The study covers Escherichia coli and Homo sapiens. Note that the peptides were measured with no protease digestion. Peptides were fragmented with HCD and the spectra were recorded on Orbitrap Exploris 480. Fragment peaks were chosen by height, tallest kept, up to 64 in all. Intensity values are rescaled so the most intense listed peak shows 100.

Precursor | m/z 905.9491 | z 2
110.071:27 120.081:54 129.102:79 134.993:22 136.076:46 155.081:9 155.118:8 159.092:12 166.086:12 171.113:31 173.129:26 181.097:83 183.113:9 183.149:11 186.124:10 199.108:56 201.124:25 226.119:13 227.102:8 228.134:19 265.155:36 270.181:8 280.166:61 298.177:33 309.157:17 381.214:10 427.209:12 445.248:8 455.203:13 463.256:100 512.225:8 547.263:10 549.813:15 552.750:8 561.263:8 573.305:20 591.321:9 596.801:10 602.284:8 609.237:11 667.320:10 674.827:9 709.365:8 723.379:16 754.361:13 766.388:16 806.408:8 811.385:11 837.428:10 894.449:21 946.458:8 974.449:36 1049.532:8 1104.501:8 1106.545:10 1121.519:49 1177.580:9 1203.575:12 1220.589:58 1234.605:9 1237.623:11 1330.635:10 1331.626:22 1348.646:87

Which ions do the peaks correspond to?
166.086 → y1 +F
265.155 → y2 +V
463.256 → y4 +PT
455.203 → b5
512.225 → b6 +G
754.361 → b8 +NK
811.385 → b9 +G
974.449 → b10 +Y
1121.519 → b11 +F
561.263 → b11++
1220.589 → b12 +V
1348.646 → b13 +Q
674.827 → b13++
445.248 → y4-H2O
573.305 → y5-H2O
609.237 → b7-NH3
1104.501 → b11-NH3
552.750 → b11-NH3++
602.284 → b12-NH3++
1330.635 → b13-H2O
1331.626 → b13-NH3
427.209 → a5
946.458 → a10
155.081 → internal-GP
171.113 → internal-PT-CO
173.129 → internal-TV-CO
181.097 → internal-PT-H2O
183.113 → internal-TV-H2O
186.124 → internal-KG
199.108 → internal-PT
201.124 → internal-TV
226.119 → internal-QP
228.134 → internal-VQ
280.166 → internal-PTV-H2O
298.177 → internal-PTV
120.081 → imm(F)
136.076 → imm(Y)
159.092 → imm(W)

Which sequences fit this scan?
GGGPWGNKGYFVQPTVF - 0.99

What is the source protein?
Aldehyde dehydrogenase 1A1 (ALDH1A1, P00352, Homo sapiens), residues 371 to 387.

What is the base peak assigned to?
The signal at m/z 463.256 corresponds to y4, namely the last 4 residues (PTVF), charge 1+.